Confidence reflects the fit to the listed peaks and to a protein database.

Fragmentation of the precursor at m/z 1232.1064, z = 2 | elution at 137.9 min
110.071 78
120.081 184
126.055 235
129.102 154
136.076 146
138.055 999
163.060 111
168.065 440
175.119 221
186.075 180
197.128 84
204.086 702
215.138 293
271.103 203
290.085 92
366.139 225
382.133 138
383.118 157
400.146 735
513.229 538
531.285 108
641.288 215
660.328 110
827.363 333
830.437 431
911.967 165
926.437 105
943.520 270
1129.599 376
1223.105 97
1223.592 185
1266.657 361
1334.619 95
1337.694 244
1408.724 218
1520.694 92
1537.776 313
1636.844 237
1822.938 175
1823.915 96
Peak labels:
- 110.071: Imm-H
- 175.119: y1
- 271.103: b2
- 382.133: b3-H2O
- 383.118: b3-NH3
- 400.146: b3
- 513.229: b4
- 531.285: y4
- 641.288: b5
- 660.328: y5
- 827.363: b6
- 830.437: y7
- 911.967: y15++
- 926.437: b7
- 943.520: y8
- 1129.599: y9
- 1223.105: precursor-H2O++
- 1223.592: precursor-NH3++
- 1266.657: y10
- 1334.619: b11
- 1337.694: y11
- 1408.724: y12
- 1520.694: b12
- 1537.776: y13
- 1636.844: y14
- 1822.938: y15
First choice: [Formyl]-NQELQWVEAAHWIGLEENLR, 85%; something unlisted, 15%
Modified residues: formylation on the N-terminus | Formula: C110H163N31O34 | Monoisotopic mass: 2462.1979 Da | Precursor mass error: +0.2 ppm | Explained intensity: 61% | Bonds covered: 15 of 19 | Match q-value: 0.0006 | From protein: Band 3 anion transport protein (Slc4a1, P04919) | Protein positions: 84-103 | Protein's organism: Mus musculus

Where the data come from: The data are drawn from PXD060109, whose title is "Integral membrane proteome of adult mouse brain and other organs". Organism of origin: Mus musculus. Conditions of this sample: genotype: wild type; material: lung; extract: integral membrane fraction (carbonate-extracted); time: adult. Digestion: trypsin.